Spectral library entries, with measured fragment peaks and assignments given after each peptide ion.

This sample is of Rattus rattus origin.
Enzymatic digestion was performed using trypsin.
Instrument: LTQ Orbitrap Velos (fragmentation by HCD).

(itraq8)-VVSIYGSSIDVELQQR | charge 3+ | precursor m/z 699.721
[101.071] 7.1 (imm(Q)) | [110.071] 6.3 | [112.087] 3.9 (imm(R-NH3)) | [136.076] 71.6 (imm(Y)) | [141.094] 6.0
[143.101] 6.0 | [145.103] 7.1 | [147.109] 5.2 | [158.092] 7.6 (y1-NH3) | [173.128] 13.2 (SI-CO internal)
[175.119] 33.5 (y1) | [187.108] 17.9 (VS internal) | [201.124] 8.1 (SI internal) | [201.184] 7.5 | [203.183] 4.0
[215.103] 14.7 (DV internal) | [219.149] 3.9 | [219.194] 4.8 | [221.092] 6.5 (YG internal) | [226.082] 4.1
[227.066] 4.7 | [229.118] 8.0 (ID internal) | [240.098] 4.0 | [242.150] 5.0 (LQ internal) | [244.093] 10.1
[269.124] 4.4 | [286.151] 13.1 (y2-NH3) | [286.688] 7.6 | [290.114] 5.1 | [303.177] 8.7 (y2)
[304.161] 5.9 | [305.209] 12.8 (cleaved tag) | [316.150] 6.4 (SID internal) | [343.162] 8.3 | [343.230] 4.4
[344.144] 8.6 (DVE internal) | [362.230] 35.5 | [376.283] 10.0 (a1) | [380.157] 6.5 | [396.198] 5.2
[404.278] 68.5 (b1) | [414.206] 4.6 (y3-NH3) | [431.237] 10.5 (y3) | [433.269] 5.1 | [445.120] 16.7
[460.262] 5.3 | [503.346] 32.0 (b2) | [544.324] 27.2 (y4) | [562.384] 5.0 (a3) | [571.368] 4.0
[571.771] 7.1 | [572.367] 100.0 (b3-H2O) | [590.379] 47.9 (b3) | [657.457] 11.4 | [673.363] 20.0 (y5)
[675.468] 6.3 (a4) | [685.452] 47.8 (b4-H2O) | [703.462] 23.3 (b4) | [772.432] 23.6 (y6) | [784.520] 4.7
[866.525] 6.3 (b5) | [870.435] 4.4 (y7-NH3) | [887.459] 29.0 (y7) | [1000.545] 5.4 (y8)
Estimated probability: 0.99